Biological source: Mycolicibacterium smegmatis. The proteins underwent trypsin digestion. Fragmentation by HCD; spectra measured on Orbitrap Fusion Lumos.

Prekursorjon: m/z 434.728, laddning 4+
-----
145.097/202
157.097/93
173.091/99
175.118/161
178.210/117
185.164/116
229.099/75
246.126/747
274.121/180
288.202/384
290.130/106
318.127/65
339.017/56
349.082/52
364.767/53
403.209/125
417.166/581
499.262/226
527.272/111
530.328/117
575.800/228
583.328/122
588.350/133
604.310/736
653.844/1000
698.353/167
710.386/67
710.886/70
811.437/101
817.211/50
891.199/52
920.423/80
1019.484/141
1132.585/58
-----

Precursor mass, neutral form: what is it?
From (m/z − 1.00728) × 4 we get 1734.883 Da.

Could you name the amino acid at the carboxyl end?
R (arginine).

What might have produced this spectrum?
GVC(cam)LVGPHRDDLELR (0.99)

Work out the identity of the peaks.
y1 175.118
y2 288.202
y4 530.328
y8 2+ 527.272
y9 2+ 575.800
y10 2+ 604.310
y10 3+ 403.209
y11 2+ 653.844
y12 2+ 710.386
b2 157.097
y9-H2O 1132.585
internal-C(cam)L-CO 246.126
internal-C(cam)L 274.121
y12 2+ iso1 710.886

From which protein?
DNA replication and repair protein RecF (recF, A0QND8), residues 268 to 282.

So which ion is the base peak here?
The peak at m/z 653.844 belongs to y11 2+, i.e. the last 11 residues (VGPHRDDLELR), charge 2+.

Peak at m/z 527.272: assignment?
The peak at m/z 527.272 comes from y8 2+, that is, the last 8 residues (HRDDLELR), charge 2+.